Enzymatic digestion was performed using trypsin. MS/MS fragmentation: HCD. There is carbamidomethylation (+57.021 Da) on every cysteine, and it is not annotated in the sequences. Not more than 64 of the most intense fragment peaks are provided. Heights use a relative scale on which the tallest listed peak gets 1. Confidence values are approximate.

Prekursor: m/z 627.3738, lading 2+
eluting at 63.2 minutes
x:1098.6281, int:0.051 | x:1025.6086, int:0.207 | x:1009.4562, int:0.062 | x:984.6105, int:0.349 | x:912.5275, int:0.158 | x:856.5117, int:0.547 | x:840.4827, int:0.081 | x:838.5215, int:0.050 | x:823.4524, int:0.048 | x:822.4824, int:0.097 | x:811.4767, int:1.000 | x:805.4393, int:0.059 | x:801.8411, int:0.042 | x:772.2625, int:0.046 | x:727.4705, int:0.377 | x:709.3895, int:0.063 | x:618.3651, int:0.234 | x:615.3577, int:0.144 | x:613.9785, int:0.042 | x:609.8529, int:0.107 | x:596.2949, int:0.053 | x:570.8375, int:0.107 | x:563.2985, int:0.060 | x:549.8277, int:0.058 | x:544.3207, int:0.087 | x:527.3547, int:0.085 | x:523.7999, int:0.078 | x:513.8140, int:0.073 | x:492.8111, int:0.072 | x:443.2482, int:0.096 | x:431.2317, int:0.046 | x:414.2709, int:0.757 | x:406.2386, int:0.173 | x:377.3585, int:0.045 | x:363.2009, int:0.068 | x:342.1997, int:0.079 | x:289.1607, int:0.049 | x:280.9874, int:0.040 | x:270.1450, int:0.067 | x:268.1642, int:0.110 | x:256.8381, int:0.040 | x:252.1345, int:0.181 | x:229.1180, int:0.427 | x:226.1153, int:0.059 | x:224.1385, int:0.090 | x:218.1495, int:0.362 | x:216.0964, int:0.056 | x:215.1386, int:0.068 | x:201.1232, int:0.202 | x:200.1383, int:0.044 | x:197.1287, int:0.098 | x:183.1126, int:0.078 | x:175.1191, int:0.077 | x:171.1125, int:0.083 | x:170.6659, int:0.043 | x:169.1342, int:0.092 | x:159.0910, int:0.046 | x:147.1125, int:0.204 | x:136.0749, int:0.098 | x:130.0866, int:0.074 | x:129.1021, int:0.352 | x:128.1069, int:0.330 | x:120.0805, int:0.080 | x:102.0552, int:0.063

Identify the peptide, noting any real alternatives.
{"[Acetyl]-INKESLLPVAK": "99%"}

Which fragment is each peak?
102.0552 -> immonium E, 128.1069 -> a1, 129.1021 -> y1-18, 130.0866 -> y1-17, 147.1125 -> y1, 169.1342 -> internal-PV-28, 171.1125 -> internal-VA, 197.1287 -> internal-PV, 200.1383 -> y2-18, 201.1232 -> y2-17, 218.1495 -> y2, 252.1345 -> b2-18, 268.1642 -> internal-PVA, 270.1450 -> b2, 414.2709 -> y4, 443.2482 -> internal-ESLL, 492.8111 -> y9^2+, 527.3547 -> y5, 549.8277 -> y10^2+, 618.3651 -> precursor-18^2+, 709.3895 -> b6-18, 727.4705 -> y7, 823.4524 -> b7-17, 840.4827 -> b7, 856.5117 -> y8, 984.6105 -> y9

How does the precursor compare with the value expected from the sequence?
Against the calculated m/z of 627.3768, the error is -4.8 ppm.

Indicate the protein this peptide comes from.
UTP--glucose-1-phosphate uridylyltransferase (UGP2, Q16851), residues 196 to 206.